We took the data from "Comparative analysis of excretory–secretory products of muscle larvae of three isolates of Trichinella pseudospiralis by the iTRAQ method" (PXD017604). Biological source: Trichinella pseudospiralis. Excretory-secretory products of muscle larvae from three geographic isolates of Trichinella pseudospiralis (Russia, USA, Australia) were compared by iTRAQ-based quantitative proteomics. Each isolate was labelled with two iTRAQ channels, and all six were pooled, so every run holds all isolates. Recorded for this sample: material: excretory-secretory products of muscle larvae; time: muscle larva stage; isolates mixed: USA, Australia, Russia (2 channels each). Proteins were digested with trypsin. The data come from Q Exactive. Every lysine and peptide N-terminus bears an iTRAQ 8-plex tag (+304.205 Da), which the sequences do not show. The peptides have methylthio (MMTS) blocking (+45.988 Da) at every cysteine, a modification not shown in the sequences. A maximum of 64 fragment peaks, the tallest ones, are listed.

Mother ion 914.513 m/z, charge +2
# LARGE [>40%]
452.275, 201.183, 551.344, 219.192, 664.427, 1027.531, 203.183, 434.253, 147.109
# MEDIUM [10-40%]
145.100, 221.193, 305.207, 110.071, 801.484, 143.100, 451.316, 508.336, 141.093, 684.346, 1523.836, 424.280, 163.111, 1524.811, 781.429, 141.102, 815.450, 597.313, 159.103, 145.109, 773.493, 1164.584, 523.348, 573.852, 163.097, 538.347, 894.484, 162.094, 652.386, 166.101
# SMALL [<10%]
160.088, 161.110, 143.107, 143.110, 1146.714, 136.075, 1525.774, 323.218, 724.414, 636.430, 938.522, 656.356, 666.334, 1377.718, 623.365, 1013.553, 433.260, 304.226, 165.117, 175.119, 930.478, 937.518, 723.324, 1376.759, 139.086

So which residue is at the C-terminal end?
That is lysine (K).

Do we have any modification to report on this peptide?
No modifications to list.

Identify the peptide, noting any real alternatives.
- FVIHPDYNSK - 0.99

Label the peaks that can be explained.
H immonium 110.071; Y immonium 136.075; tag ion 305.207; a(1) 424.280; y(1) 451.316; b(1) 452.275; a(2) 523.348; y(2) 538.347; b(2) 551.344; a(3) 636.430; y(3) 652.386; b(3) 664.427; a(4) 773.493; b(4) 801.484; y(4) 815.450; y(5) 930.478; b(6) 1013.553; y(6) 1027.531; y(7) 1164.584; y(9) 1376.759; b(9) 1377.718

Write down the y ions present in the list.
y1, y2, y3, y4, y5, y6, y7 and y9.

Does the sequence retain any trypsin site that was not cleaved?
No missed sites.

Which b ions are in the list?
b1, b2, b3, b4, b6 and b9.

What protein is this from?
Transmembrane protease serine 9 (Tmprss9, A0A0V0Y9R9), residues 130 to 139.